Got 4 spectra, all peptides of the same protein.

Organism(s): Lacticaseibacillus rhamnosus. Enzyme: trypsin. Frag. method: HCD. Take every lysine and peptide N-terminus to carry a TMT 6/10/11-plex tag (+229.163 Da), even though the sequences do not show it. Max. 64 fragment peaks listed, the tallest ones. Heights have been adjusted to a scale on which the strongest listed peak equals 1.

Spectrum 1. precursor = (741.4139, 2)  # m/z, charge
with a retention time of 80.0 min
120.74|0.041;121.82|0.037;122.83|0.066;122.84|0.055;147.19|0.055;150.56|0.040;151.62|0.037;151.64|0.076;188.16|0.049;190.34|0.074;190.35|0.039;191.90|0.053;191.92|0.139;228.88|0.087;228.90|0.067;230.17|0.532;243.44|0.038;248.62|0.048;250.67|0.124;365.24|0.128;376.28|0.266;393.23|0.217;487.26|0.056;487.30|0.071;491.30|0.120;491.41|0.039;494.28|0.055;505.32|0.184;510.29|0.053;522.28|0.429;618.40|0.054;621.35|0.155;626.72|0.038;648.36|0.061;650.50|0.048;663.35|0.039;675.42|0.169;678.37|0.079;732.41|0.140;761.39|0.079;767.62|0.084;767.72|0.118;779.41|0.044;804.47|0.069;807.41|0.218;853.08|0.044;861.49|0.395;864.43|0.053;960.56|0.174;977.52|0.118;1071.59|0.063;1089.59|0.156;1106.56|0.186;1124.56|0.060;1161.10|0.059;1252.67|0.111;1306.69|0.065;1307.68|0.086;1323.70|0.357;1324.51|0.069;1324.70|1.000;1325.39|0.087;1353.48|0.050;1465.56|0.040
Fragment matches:
376.28	y1 +K
505.32	y2 +E
618.40	y3 +I
675.42	y4 +G
804.47	y5 +E
861.49	y6 +G
960.56	y7 +V
1089.59	y8 +E
393.23	b1 +Y
522.28	b2 +E
621.35	b3 +V
678.37	b4 +G
807.41	b5 +E
864.43	b6 +G
977.52	b7 +I
1106.56	b8 +E
1071.59	y8-H2O
365.24	a1
494.28	a2
779.41	a5
732.41	p-H2O++
230.17	tag ion
Possible identities:
1. YEVGEGIEK: 0.99

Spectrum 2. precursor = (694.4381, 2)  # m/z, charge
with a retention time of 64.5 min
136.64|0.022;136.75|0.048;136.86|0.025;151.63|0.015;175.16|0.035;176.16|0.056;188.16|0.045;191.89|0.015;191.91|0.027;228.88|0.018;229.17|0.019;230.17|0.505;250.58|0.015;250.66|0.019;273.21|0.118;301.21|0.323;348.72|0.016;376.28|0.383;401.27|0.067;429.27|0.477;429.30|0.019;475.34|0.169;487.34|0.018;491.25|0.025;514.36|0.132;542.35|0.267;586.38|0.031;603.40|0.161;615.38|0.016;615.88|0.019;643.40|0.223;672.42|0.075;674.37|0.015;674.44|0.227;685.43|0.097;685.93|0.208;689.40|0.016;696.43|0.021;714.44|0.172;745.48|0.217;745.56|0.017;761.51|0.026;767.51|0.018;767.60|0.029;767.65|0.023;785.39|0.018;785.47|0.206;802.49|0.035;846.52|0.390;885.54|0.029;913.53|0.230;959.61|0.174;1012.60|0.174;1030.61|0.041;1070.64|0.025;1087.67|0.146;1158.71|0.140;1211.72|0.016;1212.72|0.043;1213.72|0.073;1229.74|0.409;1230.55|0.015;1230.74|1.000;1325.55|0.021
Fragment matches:
376.28	y1 +K
475.34	y2 +V
603.40	y3 +Q
674.44	y4 +A
745.48	y5 +A
846.52	y6 +T
959.61	y7 +I
1087.67	y8 +Q
301.21	b1 +A
429.27	b2 +Q
542.35	b3 +I
643.40	b4 +T
714.44	b5 +A
785.47	b6 +A
913.53	b7 +Q
1012.60	b8 +V
586.38	y3-NH3
1070.64	y8-NH3
696.43	b5-H2O
273.21	a1
401.27	a2
514.36	a3
885.54	a7
685.43	p-H2O++
685.93	p-NH3++
230.17	tag ion
Possible identities:
1. AQITAAQVK: 0.99

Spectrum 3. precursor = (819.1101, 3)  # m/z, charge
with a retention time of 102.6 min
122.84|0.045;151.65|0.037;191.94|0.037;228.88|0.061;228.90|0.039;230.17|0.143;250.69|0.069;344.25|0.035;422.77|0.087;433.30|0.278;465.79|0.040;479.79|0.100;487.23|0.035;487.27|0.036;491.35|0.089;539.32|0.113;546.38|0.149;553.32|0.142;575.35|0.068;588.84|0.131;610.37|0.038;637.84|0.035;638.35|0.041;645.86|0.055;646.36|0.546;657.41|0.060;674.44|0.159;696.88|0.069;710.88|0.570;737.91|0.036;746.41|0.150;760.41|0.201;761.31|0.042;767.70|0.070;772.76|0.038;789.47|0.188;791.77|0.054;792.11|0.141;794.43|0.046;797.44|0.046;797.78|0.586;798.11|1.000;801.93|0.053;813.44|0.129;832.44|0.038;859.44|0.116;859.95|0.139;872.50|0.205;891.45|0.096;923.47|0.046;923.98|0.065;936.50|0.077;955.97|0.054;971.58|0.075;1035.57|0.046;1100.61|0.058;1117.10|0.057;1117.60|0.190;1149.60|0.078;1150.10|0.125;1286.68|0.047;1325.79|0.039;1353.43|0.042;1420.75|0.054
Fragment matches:
433.30	y2 +KG
546.38	y3 +I
674.44	y4 +Q
789.47	y5 +D
936.50	y6 +M[Oxidation]
1035.57	y7 +V
422.77	b3++ +KQE
479.79	b4++ +N
553.32	b5++ +F
588.84	b6++ +A
646.36	b7++ +D
1420.75	b8 +E
710.88	b8++
760.41	b9++ +V
891.45	b11++ +M[Oxidation]D
657.41	y4-NH3
872.50	y6-CH4SO
971.58	y7-CH4SO
1100.61	y8-CH4SO
1286.68	y10-CH4SO
637.84	b7-NH3++
797.78	p-CH4SO+++
813.44	p-NH3+++
230.17	tag ion
638.35	b7-NH3++ M+1
798.11	p-CH4SO+++ M+1
Possible identities:
1. KQENFADEVM[Oxidation]DQIKG: 0.99

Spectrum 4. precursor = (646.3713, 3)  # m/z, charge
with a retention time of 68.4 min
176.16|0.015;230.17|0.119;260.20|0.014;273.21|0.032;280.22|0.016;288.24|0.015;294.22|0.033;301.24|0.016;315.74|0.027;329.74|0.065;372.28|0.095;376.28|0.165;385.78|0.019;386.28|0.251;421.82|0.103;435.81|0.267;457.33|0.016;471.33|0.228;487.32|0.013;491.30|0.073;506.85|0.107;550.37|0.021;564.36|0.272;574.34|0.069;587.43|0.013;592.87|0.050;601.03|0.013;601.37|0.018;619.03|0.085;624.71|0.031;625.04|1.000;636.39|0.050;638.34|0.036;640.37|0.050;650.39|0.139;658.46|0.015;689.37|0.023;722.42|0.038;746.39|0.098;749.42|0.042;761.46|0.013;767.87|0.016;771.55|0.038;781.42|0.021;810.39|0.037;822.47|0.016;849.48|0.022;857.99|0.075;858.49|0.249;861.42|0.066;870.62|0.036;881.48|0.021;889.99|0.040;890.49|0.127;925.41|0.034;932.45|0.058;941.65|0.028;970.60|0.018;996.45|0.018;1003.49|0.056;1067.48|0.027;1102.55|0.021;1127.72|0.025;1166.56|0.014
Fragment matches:
376.28	y1 +K
491.30	y2 +D
638.34	y3 +M[Oxidation]
810.39	y5 +GD
925.41	y6 +D
996.45	y7 +A
1067.48	y8 +A
1166.56	y9 +V
587.43	b1 +K
294.22	b1++
658.46	b2 +A
329.74	b2++
771.55	b3 +L
386.28	b3++
870.62	b4 +V
435.81	b4++
941.65	b5 +A
471.33	b5++
506.85	b6++ +A
1127.72	b7 +D
564.36	b7++
592.87	b8++ +G
650.39	b9++ +D
781.42	b11++ +M[Oxidation]D
574.34	y3-CH4SO
689.37	y4-CH4SO
746.39	y5-CH4SO
861.42	y6-CH4SO
932.45	y7-CH4SO
1003.49	y8-CH4SO
1102.55	y9-CH4SO
625.04	p-CH4SO+++
640.37	p-H2O+++
230.17	tag ion
Possible identities:
1. KALVAADGDM[Oxidation]DK: 0.99

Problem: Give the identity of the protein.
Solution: Elongation factor Ts (tsf, A0A2A5L7B6).

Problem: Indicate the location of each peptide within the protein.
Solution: AQITAAQVK (2-10), KALVAADGDMDK (25-36), YEVGEGIEK (270-278), KQENFADEVMDQIKG (279-293).

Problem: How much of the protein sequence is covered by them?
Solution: Residue count: 45 covered of 293 total (15%).